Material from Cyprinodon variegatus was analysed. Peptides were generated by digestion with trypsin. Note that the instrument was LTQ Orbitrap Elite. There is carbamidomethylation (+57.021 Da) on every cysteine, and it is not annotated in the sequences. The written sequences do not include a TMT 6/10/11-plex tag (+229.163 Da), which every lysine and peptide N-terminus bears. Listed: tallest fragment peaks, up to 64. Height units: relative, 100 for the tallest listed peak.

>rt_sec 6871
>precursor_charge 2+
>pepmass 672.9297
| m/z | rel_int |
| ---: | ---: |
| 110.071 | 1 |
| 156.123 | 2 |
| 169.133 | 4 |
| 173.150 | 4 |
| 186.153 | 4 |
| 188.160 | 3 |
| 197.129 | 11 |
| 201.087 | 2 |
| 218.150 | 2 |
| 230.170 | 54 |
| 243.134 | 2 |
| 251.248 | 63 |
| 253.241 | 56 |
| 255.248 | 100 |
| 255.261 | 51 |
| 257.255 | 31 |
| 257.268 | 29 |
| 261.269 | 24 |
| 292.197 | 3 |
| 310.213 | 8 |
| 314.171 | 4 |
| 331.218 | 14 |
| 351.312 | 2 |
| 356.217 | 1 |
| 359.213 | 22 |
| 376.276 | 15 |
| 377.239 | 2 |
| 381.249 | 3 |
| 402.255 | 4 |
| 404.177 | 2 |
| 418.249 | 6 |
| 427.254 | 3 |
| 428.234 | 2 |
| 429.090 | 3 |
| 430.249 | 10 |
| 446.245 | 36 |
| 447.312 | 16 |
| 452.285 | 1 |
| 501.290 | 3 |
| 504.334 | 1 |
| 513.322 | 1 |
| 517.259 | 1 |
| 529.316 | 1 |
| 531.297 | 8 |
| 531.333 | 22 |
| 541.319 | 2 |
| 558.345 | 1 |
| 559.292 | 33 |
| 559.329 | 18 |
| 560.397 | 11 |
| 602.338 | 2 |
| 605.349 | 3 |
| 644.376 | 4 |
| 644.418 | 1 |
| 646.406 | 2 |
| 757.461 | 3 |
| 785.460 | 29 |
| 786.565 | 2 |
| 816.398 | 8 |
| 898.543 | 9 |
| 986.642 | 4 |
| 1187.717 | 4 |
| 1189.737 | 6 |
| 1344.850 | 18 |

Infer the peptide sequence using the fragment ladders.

With a charge of 2+, the precursor at m/z 672.9297 amounts to 1343.845 Da as a neutral molecule.

The y ladder begins at 19.018 (water plus a proton) and is read from the C-terminus:
y1 376.276: +357.258 = K(+229.16)
y2 447.312: +71.036 = A
y3 560.397: +113.085 = L/I
y5 786.565: +226.168 = perhaps L/I + L/I
y7 986.642: +200.077 = a gap that could be A + E
The gap from the last y ion to the whole peptide (MH+) is 358.21, which corresponds to E with the terminal +229.16

The b ladder begins at 1.007 (a proton) and is read from the N-terminus:
b1 359.213: +358.206 = E with the terminal +229.16
b2 430.249: +71.036 = A
b3 559.292: +129.043 = E
b5 785.460: +226.168 = perhaps L/I + L/I
b6 898.543: +113.083 = L/I
MH+ less water exceeds the last b ion by 428.30, corresponding to a gap that could be A + K(+229.16)

The steps fix EAE(226.168 Da)LAK, where a mass stands for residues that they leave open. Leu and Ile weigh the same, so both are written L.

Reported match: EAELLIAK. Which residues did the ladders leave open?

The gap of 226.168 is LL, calculated 226.168.
Peptide mass: 1343.843 Da (calculated).

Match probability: 0.85
Close rivals: EAELIIAK (0.15)
Interpreted peaks, taking the likeliest candidate:
| m/z | ion |
|---|---|
| 376.276 | y1 |
| 447.312 | y2 |
| 560.397 | y3 |
| 786.565 | y5 |
| 986.642 | y7 |
| 359.213 | b1 |
| 430.249 | b2 |
| 559.292 | b3 |
| 785.460 | b5 |
| 898.543 | b6 |
| 331.218 | a1 |
| 402.255 | a2 |
| 531.297 | a3 |
| 757.461 | a5 |
| 1344.850 | precursor |
| 314.171 | internal AEL |
| 356.217 | internal ELL |
| 427.254 | internal AELL |
| 230.170 | tag ion |